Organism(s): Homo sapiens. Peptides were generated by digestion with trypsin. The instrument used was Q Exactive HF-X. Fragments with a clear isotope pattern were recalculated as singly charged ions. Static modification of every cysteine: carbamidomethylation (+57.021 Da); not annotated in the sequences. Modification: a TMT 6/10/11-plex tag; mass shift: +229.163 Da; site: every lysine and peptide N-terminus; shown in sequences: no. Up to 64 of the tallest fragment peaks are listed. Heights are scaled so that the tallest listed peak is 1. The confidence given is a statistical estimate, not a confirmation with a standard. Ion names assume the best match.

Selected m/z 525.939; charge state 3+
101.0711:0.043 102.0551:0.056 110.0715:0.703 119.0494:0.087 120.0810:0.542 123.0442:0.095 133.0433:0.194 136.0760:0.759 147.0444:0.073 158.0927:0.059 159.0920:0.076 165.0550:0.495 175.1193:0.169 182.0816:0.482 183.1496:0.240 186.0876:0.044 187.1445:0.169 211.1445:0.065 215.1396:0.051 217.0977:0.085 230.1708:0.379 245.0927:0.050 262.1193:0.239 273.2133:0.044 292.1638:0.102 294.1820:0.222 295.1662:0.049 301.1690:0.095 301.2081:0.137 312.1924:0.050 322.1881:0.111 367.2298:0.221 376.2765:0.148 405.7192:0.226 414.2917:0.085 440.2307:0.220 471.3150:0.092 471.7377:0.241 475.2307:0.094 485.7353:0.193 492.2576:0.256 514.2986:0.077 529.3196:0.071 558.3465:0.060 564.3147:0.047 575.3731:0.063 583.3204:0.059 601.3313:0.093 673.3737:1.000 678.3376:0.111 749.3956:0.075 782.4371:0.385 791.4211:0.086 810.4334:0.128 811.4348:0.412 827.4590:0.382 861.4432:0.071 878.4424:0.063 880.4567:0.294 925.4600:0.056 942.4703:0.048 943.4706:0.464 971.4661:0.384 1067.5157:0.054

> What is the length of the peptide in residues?
It contains 12 residues.

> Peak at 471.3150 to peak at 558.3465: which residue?
The interval measures 87.0315 and matches serine (S), residue mass 87.0320.

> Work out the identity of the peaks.
Imm-H 110.07; Imm-C(cam) 133.04; Imm-Y 136.08; y1 182.08; tag ion 230.17; a1 273.21; int. PIT-H2O 294.18; y2 295.17; b1 301.21; int. PIT 312.19; b6(2+) 405.72; b2 414.29; b3 471.32; b7(2+) 485.74; b4 558.35; b5 673.37; a6 782.44; b6 810.43; b8 1067.52

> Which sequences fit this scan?
ALGSDHCPITLY, confident, 99%

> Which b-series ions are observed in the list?
b1, b2, b3, b4, b5, b6, b7 and b8.